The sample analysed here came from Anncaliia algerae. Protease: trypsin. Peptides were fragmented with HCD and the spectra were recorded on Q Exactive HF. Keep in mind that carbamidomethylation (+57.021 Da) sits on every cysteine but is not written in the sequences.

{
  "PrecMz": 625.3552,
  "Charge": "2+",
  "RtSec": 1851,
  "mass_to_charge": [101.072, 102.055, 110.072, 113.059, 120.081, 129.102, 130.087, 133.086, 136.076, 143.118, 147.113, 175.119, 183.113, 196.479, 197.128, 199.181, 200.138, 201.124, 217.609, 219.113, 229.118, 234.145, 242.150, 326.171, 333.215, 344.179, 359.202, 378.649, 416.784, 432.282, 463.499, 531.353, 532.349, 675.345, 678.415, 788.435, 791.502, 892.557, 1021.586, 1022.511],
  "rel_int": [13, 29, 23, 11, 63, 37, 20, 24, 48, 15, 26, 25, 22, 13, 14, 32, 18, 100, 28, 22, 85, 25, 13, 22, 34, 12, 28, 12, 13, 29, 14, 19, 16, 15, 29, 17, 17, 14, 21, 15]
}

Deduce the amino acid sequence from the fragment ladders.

The precursor sits at m/z 625.3552 with charge 2+, so the neutral mass is 1248.696 Da.

y ions in order from the C-terminus, measured from water plus a proton (19.018):
y1 147.113: +128.095 = K
y2 234.145: +87.032 = S
y3 333.215: +99.070 = V
y4 432.282: +99.067 = V
y5 531.353: +99.071 = V
y6 678.415: +147.062 = F
y7 791.502: +113.087 = L/I
y8 892.557: +101.055 = T
y9 1021.586: +129.029 = E
Whole peptide (MH+) minus the last y ion: 228.12 = a gap consistent with D + L/I, or E + V

These steps get as far as {228.12}ETLFVVVSK, leaving the gaps open. Leu and Ile weigh the same, so both are written L.

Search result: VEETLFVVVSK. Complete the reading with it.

- VE: calculated 228.111, observed 228.12
The whole peptide comes to 1248.697 Da, against 1248.696 measured.

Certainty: 99%
Annotation:
102.055  Imm-E
120.081  Imm-F
129.102  y1-H2O
130.087  y1-NH3
147.113  y1
201.124  a2
229.118  b2
234.145  y2
333.215  y3
432.282  y4
531.353  y5
678.415  y6
791.502  y7
892.557  y8
1021.586  y9